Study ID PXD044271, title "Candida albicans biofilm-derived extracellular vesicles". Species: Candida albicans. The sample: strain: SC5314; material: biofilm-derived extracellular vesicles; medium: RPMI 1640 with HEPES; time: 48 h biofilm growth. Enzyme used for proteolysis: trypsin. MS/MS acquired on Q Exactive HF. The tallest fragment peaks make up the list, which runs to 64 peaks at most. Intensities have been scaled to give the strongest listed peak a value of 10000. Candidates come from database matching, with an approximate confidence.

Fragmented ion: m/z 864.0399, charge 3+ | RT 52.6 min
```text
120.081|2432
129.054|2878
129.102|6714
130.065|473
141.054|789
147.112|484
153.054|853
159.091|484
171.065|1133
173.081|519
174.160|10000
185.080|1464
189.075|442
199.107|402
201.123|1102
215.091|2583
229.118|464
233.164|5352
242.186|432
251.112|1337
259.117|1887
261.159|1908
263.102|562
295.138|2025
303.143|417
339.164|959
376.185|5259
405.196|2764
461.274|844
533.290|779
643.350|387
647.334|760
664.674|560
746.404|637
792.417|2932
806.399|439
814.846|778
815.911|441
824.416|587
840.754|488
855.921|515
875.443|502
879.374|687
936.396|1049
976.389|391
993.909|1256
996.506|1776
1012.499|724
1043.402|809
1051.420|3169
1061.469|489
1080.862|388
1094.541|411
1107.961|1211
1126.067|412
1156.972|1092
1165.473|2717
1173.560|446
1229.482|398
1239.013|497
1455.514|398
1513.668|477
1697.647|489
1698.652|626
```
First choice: LFDIDDNEDEDEQHEVNKPTTS, secure
Modified residues: none | Chemical formula: C107H160N28O47 | Calculated monoisotopic mass: 2589.0991 Da | Error: -0.5 ppm | Intensity explained: 43% | Bonds covered: 15 of 21 | Protein: Type I sorting receptor (PEP1, A0A1D8PFH5) | Protein positions: 1318-1339 | Organism: Candida albicans | Precursor neutral mass: 2589.098 Da | Order not fixed by the main ion series: E10-Q13, P19-S22
Explained peaks:
233.164  a2
376.185  b3
1051.420  y18++
405.196  y4
1165.473  y20++
120.081  imm. F
261.159  b2
993.909  y17++
1107.961  y19++
201.123  internal DI-CO
1156.972  y20-NH3++
936.396  y16++
533.290  y5
814.846  y14++
647.334  y6
1012.499  y9
879.374  y15++
746.404  y7
1698.652  b14-H2O iso1
263.102  internal FD
875.443  y8
1239.013  y21++
1697.647  b14-H2O
1513.668  y13
229.118  internal DI
199.107  internal PT